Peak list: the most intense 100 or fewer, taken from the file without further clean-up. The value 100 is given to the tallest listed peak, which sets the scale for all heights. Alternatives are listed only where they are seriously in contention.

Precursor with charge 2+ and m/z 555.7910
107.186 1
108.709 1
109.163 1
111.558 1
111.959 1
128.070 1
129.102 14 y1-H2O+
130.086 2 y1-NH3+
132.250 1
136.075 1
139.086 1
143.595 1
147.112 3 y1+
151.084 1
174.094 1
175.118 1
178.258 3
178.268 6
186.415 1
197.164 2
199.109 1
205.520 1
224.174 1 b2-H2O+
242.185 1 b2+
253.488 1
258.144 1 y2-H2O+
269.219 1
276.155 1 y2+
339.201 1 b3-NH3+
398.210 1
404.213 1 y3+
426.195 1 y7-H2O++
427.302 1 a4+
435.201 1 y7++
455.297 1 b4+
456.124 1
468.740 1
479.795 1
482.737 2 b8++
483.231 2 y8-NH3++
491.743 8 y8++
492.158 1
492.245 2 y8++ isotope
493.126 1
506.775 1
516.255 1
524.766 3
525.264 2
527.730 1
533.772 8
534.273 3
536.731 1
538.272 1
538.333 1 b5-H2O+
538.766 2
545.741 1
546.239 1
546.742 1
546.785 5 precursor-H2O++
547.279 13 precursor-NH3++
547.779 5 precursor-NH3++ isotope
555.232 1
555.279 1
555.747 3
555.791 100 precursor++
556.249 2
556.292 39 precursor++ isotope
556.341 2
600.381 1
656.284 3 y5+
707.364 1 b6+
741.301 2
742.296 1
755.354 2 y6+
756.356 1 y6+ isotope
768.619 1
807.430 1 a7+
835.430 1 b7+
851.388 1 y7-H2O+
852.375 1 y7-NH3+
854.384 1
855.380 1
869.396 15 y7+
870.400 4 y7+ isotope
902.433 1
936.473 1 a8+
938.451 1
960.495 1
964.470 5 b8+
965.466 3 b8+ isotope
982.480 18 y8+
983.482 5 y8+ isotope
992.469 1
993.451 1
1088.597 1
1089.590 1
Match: KLNVTEQEK with a sodium ion in place of a proton (+21.982 Da); the site is not settled (prob. 90%)
Observed mass: 1109.567 Da

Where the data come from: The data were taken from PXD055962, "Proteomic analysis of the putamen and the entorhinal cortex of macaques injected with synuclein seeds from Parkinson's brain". Sample conditions: organism: Papio (baboon). For digestion, trypsin was used. The mass spectrometer used was Orbitrap Fusion Lumos, with HCD as the fragmentation method.